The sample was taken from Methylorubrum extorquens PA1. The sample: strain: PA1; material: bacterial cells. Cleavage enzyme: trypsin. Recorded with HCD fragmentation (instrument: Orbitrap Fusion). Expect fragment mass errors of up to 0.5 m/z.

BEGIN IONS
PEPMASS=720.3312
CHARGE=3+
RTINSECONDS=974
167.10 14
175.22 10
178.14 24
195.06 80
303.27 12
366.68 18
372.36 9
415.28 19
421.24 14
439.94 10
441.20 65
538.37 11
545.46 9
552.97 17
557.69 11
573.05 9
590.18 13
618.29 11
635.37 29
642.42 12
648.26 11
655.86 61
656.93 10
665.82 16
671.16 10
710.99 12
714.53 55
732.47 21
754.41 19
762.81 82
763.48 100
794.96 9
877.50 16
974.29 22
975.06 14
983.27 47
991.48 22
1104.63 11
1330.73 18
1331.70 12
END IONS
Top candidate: GHPNNDPPPELNDENSEKR (prob. 0.99)
Mods: none
Chemical formula: C88H135N29O35
Precursor error: +2.0 ppm
Bond coverage: 9 of 18
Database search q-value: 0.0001
Fragment ions:
| m/z | ion |
|---|---|
| 167.10 | a2 |
| 175.22 | y1 |
| 195.06 | b2 |
| 303.27 | y2 |
| 366.68 | b7 2+ |
| 415.28 | y3-NH3 or b8 2+ |
| 552.97 | y9 2+ |
| 618.29 | b6-NH3 |
| 635.37 | b6 |
| 655.86 | y17 3+ |
| 665.82 | y11 2+ |
| 732.47 | b7 |
| 762.81 | y13 2+ |
| 877.50 | y7 |
| 983.27 | y17 2+ |
| 991.48 | y8 |
| 1104.63 | y9 |
| 1330.73 | y11 |
| 1331.70 | y11 13C |